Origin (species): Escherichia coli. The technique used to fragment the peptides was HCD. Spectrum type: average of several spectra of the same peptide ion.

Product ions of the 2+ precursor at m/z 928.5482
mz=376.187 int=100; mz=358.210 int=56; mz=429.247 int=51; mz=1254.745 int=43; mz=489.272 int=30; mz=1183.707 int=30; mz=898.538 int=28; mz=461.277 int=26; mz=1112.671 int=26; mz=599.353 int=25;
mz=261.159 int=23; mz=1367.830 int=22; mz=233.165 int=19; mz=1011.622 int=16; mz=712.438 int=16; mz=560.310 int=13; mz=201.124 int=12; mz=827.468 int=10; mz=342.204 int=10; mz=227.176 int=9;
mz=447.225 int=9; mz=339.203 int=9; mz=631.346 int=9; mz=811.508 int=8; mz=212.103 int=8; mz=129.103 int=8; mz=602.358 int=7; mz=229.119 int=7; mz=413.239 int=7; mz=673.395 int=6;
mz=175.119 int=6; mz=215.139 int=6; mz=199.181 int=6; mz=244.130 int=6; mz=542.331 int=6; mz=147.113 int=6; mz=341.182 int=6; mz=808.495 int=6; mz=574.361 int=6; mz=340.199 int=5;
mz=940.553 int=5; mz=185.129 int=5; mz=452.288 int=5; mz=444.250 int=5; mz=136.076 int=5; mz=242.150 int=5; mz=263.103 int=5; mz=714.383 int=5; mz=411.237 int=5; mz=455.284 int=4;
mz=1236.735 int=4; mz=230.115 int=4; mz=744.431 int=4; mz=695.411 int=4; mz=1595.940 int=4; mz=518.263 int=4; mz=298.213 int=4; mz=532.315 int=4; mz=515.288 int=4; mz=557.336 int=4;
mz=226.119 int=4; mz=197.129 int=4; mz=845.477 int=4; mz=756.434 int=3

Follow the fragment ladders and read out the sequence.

The precursor ion at m/z 928.5482 carries charge 2+, so its neutral mass is 1855.082 Da.

Reading from the C-terminal end, the y series starts at water plus a proton (19.018):
y1 147.113: +128.095 = K
y3 358.210: +211.097 = a gap consistent with N + P
y4 429.247: +71.037 = A
y5 542.331: +113.084 = L/I
y6 599.353: +57.022 = G
y7 712.438: +113.085 = L/I
y8 811.508: +99.070 = V
y9 898.538: +87.030 = S
y10 1011.622: +113.084 = L/I
y11 1112.671: +101.049 = T
y12 1183.707: +71.036 = A
y13 1254.745: +71.038 = A
y14 1367.830: +113.085 = L/I
From the end of the y ladder to the whole peptide (MH+): 488.26 = residues not identified by this step

Stepping through the b ions from the N-terminus, beginning from a proton (1.007):
b2 261.159: +260.152 = a gap consistent with F + L/I
b3 376.187: +115.028 = D
b4 489.272: +113.085 = L/I
b5 602.358: +113.086 = L/I
b6 673.395: +71.037 = A
b7 744.431: +71.036 = A
b8 845.477: +101.046 = T
b? 1595.940: +750.463 = residues not identified by this step
From the end of the b ladder to the whole peptide (MH+, less water): 242.14 = a gap consistent with E + L/I, or K + N

Between the cleavages of b 1595.940 and y 358.210, by the precursor mass: 97.05 = P
Between the cleavages of b 1595.940 and y 147.113, by the precursor mass: 114.04 = N

What the steps support is (260.152 Da)DLLAATLSVLGLAPNK; they leave the rest open. Leu and Ile weigh the same, so both are written L.

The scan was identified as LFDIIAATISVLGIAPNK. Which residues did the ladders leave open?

LF weighs 260.152, for the gap of 260.152.
Its calculated mass is 1855.082 Da, and the precursor gives 1855.082.

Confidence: very high, 99%
Ion assignments: 147.113 (y1+); 358.210 (y3+); 429.247 (y4+); 542.331 (y5+); 599.353 (y6+); 712.438 (y7+); 811.508 (y8+); 898.538 (y9+); 1011.622 (y10+); 1112.671 (y11+); 1183.707 (y12+); 1254.745 (y13+); 1367.830 (y14+); 261.159 (b2+); 376.187 (b3+); 489.272 (b4+); 602.358 (b5+); 673.395 (b6+); 744.431 (b7+); 845.477 (b8+); 1595.940 (b16+); 129.103 (y1-H2O+); 244.130 (y2-NH3+); 340.199 (y3-H2O+); 341.182 (y3-NH3+); 411.237 (y4-H2O+); 695.411 (y7-NH3+); 1236.735 (y13-H2O+); 827.468 (b8-H2O+); 940.553 (b9-H2O+); 233.165 (a2+); 461.277 (a4+); 574.361 (a5+); 185.129 (int. IA); 197.129 (int. TI-H2O); 199.181 (int. II-CO); 201.124 (int. IS); 212.103 (int. PN); 215.139 (int. TI); 227.176 (int. II); 229.119 (int. DI); 242.150 (int. GIA); 263.103 (int. FD); 298.213 (int. IIA); 339.203 (int. GIAP); 342.204 (int. DII); 413.239 (int. DIIA)